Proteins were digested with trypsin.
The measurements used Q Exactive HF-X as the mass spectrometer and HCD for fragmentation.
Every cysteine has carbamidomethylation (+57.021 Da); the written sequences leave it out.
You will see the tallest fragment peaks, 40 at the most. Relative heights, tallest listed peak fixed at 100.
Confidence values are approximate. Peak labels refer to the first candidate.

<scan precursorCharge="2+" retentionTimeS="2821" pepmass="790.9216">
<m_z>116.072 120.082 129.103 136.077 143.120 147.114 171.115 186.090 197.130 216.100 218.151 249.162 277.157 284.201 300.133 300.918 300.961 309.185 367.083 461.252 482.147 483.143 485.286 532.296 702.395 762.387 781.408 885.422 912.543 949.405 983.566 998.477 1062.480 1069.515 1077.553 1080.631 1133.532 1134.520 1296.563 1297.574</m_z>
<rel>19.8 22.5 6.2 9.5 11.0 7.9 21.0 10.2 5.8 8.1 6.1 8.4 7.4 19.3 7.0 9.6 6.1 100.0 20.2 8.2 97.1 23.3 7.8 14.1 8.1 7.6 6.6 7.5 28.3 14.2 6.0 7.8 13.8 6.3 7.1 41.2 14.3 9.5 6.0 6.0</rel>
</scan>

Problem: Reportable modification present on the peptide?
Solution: No modification to report.

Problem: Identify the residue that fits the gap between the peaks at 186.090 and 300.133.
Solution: With a residue mass of 114.043, asparagine (N) matches the gap of 114.043.

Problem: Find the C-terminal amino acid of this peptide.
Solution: Lysine [K].

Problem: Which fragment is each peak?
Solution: y1 at 147.11; y3 at 461.25; y4 at 532.30; y6 at 702.40; y8 at 912.54; y9 at 983.57; y10 at 1080.63; b2 at 186.09; b3 at 300.13; y1-18 at 129.10; int. IGI at 284.20

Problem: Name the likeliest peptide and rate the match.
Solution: ANNSNPAPIGIAWQK
Chance of being right: 99%

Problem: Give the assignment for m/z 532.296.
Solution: That's y4 at m/z 532.296, in other words the last 4 residues (AWQK), charge 1+.

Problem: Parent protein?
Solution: Effector binding domain-containing protein (RAK27_09430, A0AAW9JUD6, Carnobacterium maltaromaticum), residues 17 to 31.